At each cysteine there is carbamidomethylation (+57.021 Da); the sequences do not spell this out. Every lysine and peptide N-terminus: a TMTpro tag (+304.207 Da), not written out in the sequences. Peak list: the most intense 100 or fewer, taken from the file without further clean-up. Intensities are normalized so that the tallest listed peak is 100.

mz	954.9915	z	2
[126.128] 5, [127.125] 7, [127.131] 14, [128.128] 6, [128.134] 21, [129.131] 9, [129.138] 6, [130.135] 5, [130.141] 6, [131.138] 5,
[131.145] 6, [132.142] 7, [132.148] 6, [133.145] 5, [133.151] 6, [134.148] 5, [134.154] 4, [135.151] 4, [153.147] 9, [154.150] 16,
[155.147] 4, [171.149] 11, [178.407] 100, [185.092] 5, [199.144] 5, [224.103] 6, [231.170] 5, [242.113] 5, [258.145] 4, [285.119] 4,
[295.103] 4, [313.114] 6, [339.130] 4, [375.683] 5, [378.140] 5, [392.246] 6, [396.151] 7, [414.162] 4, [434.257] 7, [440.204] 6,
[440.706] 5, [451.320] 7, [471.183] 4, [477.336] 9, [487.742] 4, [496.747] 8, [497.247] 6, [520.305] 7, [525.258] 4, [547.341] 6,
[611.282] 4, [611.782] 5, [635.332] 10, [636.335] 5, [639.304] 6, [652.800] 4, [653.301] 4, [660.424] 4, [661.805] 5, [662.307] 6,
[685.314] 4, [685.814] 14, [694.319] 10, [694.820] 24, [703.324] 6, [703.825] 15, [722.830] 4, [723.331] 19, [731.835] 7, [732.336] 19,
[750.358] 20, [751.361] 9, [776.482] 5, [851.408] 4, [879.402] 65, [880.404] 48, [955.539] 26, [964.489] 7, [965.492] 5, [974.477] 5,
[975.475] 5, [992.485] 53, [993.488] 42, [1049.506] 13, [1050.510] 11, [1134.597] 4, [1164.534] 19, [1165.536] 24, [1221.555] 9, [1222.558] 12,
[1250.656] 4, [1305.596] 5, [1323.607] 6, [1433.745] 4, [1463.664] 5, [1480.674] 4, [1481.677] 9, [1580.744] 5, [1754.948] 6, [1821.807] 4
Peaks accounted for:
  126.128 reporter ion
  127.125 reporter ion
  127.131 reporter ion
  128.128 reporter ion
  128.134 reporter ion
  129.131 reporter ion
  129.138 reporter ion
  130.135 reporter ion
  130.141 reporter ion
  131.138 reporter ion
  131.145 reporter ion
  132.142 reporter ion
  132.148 reporter ion
  133.145 reporter ion
  133.151 reporter ion
  134.148 reporter ion
  134.154 reporter ion
  135.151 reporter ion
  231.170 y2
  258.145 TGV internal
  392.246 b1
  520.305 b2
  635.332 b3
  636.335 b3 isotope
  750.358 b4
  751.361 b4 isotope
  851.408 a5
  879.402 b5
  880.404 b5 isotope
  964.489 a6
  965.492 a6 isotope
  974.477 b6-H2O
  975.475 b6-H2O isotope
  992.485 b6
  993.488 b6 isotope
  1049.506 b7
  1050.510 b7 isotope
  1164.534 b8
  1165.536 b8 isotope
  1221.555 b9
  1222.558 b9 isotope
  1480.674 b12
Ranked matches:
- SQDDEIGDGTTGVVVL - 99%
Mods: only the fixed ones
Monoisotopic mass: 1907.9649 Da
Precursor mass error: +1.9 ppm
Intensity explained: 51%
Bonds covered: 11 of 15
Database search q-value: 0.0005
Species: Homo sapiens
Cleavage: one end was not made by the enzyme

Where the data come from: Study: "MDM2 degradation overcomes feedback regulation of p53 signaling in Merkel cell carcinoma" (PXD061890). Biological source: Homo sapiens. Digestion enzyme: trypsin. Tandem mass spectra were obtained on Orbitrap Fusion Lumos by means of HCD fragmentation.